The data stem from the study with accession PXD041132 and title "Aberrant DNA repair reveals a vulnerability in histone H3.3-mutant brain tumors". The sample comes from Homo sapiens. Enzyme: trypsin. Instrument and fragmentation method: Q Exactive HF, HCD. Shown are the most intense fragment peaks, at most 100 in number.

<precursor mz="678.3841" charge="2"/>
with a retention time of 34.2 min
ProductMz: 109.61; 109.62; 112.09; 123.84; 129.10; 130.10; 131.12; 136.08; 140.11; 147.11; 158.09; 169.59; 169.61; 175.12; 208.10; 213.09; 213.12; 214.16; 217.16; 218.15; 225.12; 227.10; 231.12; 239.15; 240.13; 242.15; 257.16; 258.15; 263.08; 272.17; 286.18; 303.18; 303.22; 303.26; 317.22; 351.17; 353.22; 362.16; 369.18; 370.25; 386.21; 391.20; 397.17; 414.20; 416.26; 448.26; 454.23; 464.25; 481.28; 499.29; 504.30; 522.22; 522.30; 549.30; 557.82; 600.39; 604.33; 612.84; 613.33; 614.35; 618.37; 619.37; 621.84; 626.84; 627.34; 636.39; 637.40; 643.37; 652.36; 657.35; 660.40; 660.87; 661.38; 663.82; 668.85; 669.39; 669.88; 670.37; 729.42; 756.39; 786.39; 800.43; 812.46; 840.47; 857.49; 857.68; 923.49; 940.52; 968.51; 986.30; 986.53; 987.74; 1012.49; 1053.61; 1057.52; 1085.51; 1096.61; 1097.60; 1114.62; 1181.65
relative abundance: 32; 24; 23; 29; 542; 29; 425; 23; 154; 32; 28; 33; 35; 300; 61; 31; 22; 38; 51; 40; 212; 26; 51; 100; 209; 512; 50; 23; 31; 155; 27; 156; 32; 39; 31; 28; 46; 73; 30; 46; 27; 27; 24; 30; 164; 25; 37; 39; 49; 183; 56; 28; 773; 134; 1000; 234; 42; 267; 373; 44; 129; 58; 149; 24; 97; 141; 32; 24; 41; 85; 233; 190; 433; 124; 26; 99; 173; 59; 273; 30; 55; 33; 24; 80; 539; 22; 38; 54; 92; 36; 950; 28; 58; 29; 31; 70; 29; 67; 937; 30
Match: LQKEQEK[+56.0262]LQR
P(correct): 90%
Molecular formula: C58H102N18O19
Backbone bonds with an ion: 9 of 9
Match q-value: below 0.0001
From protein: Eukaryotic translation initiation factor 4B (EIF4B, P23588)
Protein positions: 380-389
Organism: Homo sapiens
Observed mass: 1354.754 Da
Stretches of unproven order: none
Identified fragments: 112.09 is immonium R-NH3, 158.09 is y1-NH3, 175.12 is y1, 214.16 is a2, 225.12 is b2-NH3, 240.13 is internal KE-H2O, 242.15 is b2, 257.16 is internal QK, 258.15 is internal KE, 303.18 is y2, 353.22 is b3-NH3, 370.25 is b3, 386.21 is internal QKE, 416.26 is y3, 481.28 is b4-H2O, 499.29 is b4, 549.30 is y8-NH3²⁺, 557.82 is y8²⁺, 600.39 is y4, 612.84 is y9-H2O²⁺, 613.33 is y9-NH3²⁺, 621.84 is y9²⁺, 669.39 is precursor-H2O²⁺, 669.88 is precursor-NH3²⁺, 729.42 is y5, 756.39 is b6, 857.49 is y6, 923.49 is b7-NH3, 940.52 is b7, 968.51 is y7-H2O, 986.53 is y7, 1053.61 is b8, 1096.61 is y8-H2O, 1097.60 is y8-NH3, 1114.62 is y8, 1181.65 is b9